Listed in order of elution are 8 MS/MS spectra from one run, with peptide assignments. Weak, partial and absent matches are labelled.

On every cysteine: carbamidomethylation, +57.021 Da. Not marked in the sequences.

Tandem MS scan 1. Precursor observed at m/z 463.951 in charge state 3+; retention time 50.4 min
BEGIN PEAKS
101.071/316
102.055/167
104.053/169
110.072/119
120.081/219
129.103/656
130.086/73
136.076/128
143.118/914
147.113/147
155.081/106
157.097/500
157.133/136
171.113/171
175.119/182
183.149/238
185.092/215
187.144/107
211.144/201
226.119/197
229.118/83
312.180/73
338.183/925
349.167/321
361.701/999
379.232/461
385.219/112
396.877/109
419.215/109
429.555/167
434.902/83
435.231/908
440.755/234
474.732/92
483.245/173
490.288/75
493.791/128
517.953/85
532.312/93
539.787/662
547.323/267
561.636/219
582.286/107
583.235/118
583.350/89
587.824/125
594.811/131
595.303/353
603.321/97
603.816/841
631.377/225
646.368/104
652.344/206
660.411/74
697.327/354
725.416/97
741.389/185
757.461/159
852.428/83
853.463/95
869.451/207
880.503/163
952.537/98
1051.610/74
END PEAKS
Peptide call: KPLVVQFQKFR [fairly high, 85%]
Fragment matches: imm(Q) (101.071), imm(F) (120.081), y1+ (175.119), b4-NH3++ (211.144), y10++ (631.377), y5+ (725.416), y6+ (853.463), y7+ (952.537), y8+ (1051.610)

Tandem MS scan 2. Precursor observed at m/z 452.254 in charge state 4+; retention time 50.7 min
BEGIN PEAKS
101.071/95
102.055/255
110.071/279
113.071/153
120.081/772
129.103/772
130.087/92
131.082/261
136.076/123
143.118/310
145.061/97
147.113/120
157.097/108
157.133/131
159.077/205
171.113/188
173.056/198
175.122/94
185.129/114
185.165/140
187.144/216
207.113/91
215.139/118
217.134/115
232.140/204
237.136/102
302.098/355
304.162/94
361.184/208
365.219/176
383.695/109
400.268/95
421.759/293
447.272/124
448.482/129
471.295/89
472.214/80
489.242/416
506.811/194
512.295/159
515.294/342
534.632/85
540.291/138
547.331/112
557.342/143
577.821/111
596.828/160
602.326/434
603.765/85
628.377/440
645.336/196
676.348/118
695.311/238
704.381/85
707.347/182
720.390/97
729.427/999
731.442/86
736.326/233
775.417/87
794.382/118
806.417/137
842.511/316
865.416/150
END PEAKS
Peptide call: GTVHQN[Deamidated]GVAVITLDRPK [fairly high, 90%]; alternatively GTVHQ[Deamidated]NGVAVITLDRPK [very low, 5%]
Same sequence; the site is what is uncertain.
Fragment matches (first sequence): imm(Q) (101.071), imm(H) (110.071), y1-H2O+ (129.103), y1-NH3+ (130.087), a2+ (131.082), y1+ (147.113), b2+ (159.077), y6++ (365.219), y3+ (400.268), y7++ (421.759), y8++ (471.295), y9++ (506.811), y4+ (515.294), y5+ (628.377), b7+ (695.311), y6+ (729.427), b8+ (794.382), y7+ (842.511), b9+ (865.416)

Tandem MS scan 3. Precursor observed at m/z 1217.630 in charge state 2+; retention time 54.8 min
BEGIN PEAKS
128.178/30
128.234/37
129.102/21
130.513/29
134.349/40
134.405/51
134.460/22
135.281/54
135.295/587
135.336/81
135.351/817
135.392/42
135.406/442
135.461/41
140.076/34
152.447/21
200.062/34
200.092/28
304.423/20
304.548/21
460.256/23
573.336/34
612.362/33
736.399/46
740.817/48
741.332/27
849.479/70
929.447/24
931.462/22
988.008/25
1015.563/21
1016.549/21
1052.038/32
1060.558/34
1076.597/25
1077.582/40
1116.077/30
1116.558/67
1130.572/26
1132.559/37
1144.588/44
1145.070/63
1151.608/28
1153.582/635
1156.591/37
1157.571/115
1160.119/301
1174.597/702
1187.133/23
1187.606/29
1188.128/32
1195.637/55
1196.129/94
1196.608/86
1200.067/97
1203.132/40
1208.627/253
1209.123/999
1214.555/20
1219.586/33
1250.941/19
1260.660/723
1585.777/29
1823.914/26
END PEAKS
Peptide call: N[Deamidated]ALRRPSYTNGPQEIYIQQGK [medium, 65%]; alternatively NALRRPSYTN[Deamidated]GPQEIYIQQGK [very low, 35%]
Same sequence; the site is what is uncertain.
Fragment matches (first sequence): y1-H2O+ (129.102), y4+ (460.256), y5+ (573.336), b5+ (612.362), y6+ (736.399), y7+ (849.479), b16++ (931.462), b17++ (988.008), b18++ (1052.038), b9+ (1060.558), b19++ (1116.077), b20++ (1144.588), y20-NH3++ (1151.608), b10-H2O+ (1156.591), b10-NH3+ (1157.571), y20++ (1160.119), b10+ (1174.597), parent-H2O++ (1208.627), parent-NH3++ (1209.123), y11+ (1260.660), b14+ (1585.777)

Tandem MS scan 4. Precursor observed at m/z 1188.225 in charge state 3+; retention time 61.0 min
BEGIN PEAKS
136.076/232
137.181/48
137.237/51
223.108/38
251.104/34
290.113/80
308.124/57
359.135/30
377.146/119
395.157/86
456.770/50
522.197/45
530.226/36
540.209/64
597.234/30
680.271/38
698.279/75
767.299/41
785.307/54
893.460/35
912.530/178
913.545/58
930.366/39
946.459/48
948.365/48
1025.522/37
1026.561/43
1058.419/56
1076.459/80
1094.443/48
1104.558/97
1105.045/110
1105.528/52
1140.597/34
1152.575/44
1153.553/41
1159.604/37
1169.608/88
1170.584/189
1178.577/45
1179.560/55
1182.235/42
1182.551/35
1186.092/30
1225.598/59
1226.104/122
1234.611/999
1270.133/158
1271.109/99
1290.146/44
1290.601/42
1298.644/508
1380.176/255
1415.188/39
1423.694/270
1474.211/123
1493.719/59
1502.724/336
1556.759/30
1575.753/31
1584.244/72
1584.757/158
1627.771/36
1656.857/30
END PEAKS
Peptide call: GSYSYGTSYGAPYGTTYETNTSINNPPSRQTVK with an M+1 precursor [high, 99%]
Fragment matches: imm(Y) (136.076), internal SY-CO (223.108), internal SY (251.104), b3-H2O+ (290.113), b3+ (308.124), b4-H2O+ (377.146), b4+ (395.157), y8++ (456.770), b5-H2O+ (540.209), b6-H2O+ (597.234), b7-H2O+ (698.279), b8-H2O+ (785.307), y16++ (893.460), y8+ (912.530), b9-H2O+ (948.365), y18++ (1025.522), y9+ (1026.561), b11+ (1094.443), y20++ (1104.558), y10+ (1140.597), y21++ (1186.092), y22-H2O++ (1225.598), y22-NH3++ (1226.104), y22++ (1234.611), y23++ (1270.133), y24-NH3++ (1290.146), y24++ (1298.644), y25++ (1380.176), y26-NH3++ (1415.188), y26++ (1423.694), y27++ (1474.211), y28-H2O++ (1493.719), y28++ (1502.724), y29-NH3++ (1575.753), y29++ (1584.244), y29++ 13C (1584.757), y30++ (1627.771), y15+ (1656.857)

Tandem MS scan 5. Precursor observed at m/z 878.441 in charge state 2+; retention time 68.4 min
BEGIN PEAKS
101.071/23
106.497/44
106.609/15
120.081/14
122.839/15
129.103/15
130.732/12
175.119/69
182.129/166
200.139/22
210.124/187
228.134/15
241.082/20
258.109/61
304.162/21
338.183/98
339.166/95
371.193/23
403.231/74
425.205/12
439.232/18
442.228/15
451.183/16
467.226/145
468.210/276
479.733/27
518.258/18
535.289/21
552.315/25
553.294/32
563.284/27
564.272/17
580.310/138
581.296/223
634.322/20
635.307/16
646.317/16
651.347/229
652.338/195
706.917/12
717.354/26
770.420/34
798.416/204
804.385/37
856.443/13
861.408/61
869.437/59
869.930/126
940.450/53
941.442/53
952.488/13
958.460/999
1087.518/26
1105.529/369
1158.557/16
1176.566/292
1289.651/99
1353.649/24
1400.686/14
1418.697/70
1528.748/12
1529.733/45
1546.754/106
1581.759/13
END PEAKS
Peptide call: QVQE[Dehydrated]LAFPGSAQDVER [low, 55%]
Fragment matches: a1+ (101.071), imm(F) (120.081), y1+ (175.119), a2+ (200.139), b2-H2O+ (210.124), b2+ (228.134), y2+ (304.162), b3-H2O+ (338.183), b3-NH3+ (339.166), y3+ (403.231), a4+ (439.232), b4+ (467.226), y9++ (479.733), y4+ (518.258), a5+ (552.315), b5-NH3+ (563.284), b5+ (580.310), b6-NH3+ (634.322), y5+ (646.317), b6+ (651.347), y6+ (717.354), a7+ (770.420), b7+ (798.416), y7+ (804.385), y8+ (861.408), parent-H2O++ (869.437), parent-NH3++ (869.930), y9-H2O+ (940.450), y9-NH3+ (941.442), b9+ (952.488), y9+ (958.460), y10-H2O+ (1087.518), y10+ (1105.529), y11-H2O+ (1158.557), y11+ (1176.566), y12+ (1289.651), b13+ (1353.649), y13+ (1400.686), y14+ (1528.748), b15+ (1581.759)

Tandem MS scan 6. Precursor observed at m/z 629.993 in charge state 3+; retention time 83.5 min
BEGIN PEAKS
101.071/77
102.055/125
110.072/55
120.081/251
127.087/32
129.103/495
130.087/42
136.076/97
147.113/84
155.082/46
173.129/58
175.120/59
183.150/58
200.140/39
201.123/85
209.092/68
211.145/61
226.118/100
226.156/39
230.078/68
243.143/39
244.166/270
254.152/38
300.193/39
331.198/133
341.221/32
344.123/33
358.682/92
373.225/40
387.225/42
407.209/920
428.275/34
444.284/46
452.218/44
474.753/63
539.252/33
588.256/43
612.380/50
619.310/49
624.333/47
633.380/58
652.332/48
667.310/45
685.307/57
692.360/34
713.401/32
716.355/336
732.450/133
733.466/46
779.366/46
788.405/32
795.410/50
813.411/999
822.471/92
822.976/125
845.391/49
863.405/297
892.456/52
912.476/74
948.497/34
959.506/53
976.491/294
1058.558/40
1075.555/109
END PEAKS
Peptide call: N[Deamidated]NNPFKFLVPPQESQK [low, 55%]; alternatively NN[Deamidated]NPFKFLVPPQESQK [low, 40%]
Same sequence; the site is what is uncertain.
Fragment matches (first sequence): imm(Q) (101.071), imm(E) (102.055), imm(F) (120.081), y1-H2O+ (129.103), y1-NH3+ (130.087), y1+ (147.113), internal PQ (226.118), b2+ (230.078), b3+ (344.123), y6++ (358.682), internal PFK (373.225), y7++ (407.209), y5+ (619.310), internal PFKFL (633.380), internal PPQESQ (667.310), y6+ (716.355), internal PFKFLV (732.450), y7-H2O+ (795.410), y7+ (813.411), b7-H2O+ (845.391), b7+ (863.405), y8+ (912.476), a8+ (948.497), b8+ (976.491), b9+ (1075.555)

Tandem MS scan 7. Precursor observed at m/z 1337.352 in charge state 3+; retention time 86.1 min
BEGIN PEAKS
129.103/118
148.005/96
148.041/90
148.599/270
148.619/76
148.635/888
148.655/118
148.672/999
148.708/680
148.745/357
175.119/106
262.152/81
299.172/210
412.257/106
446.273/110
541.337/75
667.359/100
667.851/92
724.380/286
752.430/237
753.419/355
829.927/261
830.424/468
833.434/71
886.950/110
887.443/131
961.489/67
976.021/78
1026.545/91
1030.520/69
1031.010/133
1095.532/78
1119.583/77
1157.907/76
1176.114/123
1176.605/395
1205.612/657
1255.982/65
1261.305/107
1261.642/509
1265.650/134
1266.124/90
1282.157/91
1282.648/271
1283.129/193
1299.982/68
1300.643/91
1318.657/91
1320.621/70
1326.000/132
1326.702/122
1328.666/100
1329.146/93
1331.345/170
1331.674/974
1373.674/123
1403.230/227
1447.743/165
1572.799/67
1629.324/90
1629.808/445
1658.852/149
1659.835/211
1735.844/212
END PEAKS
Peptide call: LNALKPDNRIESEGGLIETWNPN[Deamidated]NKPFQCAGVALSR [medium, 70%]; alternatively LNALKPDNRIESEGGLIETWN[Deamidated]PNNKPFQCAGVALSR [very low, 15%]
Same sequence; the site is what is uncertain.
Fragment matches (first sequence): y1+ (175.119), y2+ (262.152), b3+ (299.172), b4+ (412.257), y4+ (446.273), y12++ (667.359), b12-NH3++ (667.851), y13++ (724.380), b7+ (752.430), y15++ (830.424), y8+ (833.434), y16++ (887.443), y9+ (961.489), y18++ (1031.010), y19++ (1095.532), b21++ (1176.114), y11+ (1205.612), y34+++ (1261.642), y23++ (1265.650), b23++ (1282.157), parent-H2O+++ (1331.345), parent-NH3+++ (1331.674), y25++ (1373.674), b25++ (1403.230), y13+ (1447.743), y28++ (1572.799), y29++ (1629.808), y15+ (1659.835), y31++ (1735.844)

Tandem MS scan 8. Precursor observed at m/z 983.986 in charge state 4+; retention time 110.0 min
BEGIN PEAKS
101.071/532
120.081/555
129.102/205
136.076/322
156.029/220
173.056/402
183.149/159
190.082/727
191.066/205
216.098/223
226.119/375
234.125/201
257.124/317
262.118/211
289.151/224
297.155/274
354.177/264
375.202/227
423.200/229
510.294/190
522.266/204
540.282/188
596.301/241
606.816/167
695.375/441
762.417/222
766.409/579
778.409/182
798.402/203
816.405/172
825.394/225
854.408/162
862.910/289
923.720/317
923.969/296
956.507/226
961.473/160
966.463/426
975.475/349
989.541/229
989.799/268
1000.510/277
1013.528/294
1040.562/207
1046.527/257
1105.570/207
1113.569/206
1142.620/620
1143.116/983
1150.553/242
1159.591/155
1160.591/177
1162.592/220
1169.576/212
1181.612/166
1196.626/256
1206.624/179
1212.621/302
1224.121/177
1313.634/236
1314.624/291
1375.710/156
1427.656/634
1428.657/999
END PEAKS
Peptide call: AGQPIEVAPSYVFLASNQCSSYITGQVLHPN[Deamidated]GGTVVNG [very low, 35%]; alternatively AGQPIEVAPSYVFLASN[Deamidated]QCSSYITGQVLHPNGGTVVNG [very low, 5%]
Same sequence; the site is what is uncertain.
Fragment matches (first sequence): a2+ (101.071), imm(F) (120.081), imm(Y) (136.076), y2-NH3+ (173.056), y2+ (190.082), internal GGT (216.098), b3+ (257.124), y3+ (289.151), b4+ (354.177), internal PIEVA (510.294), b6+ (596.301), b7+ (695.375), b8+ (766.409), b11+ (1113.569), b12+ (1212.621)

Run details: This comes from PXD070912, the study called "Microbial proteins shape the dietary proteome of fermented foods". Sample details: material: tempeh; extract: SDS lysate, S-Trap tryptic peptides. Proteins were digested with trypsin. These are HCD spectra acquired on Orbitrap Exploris 480.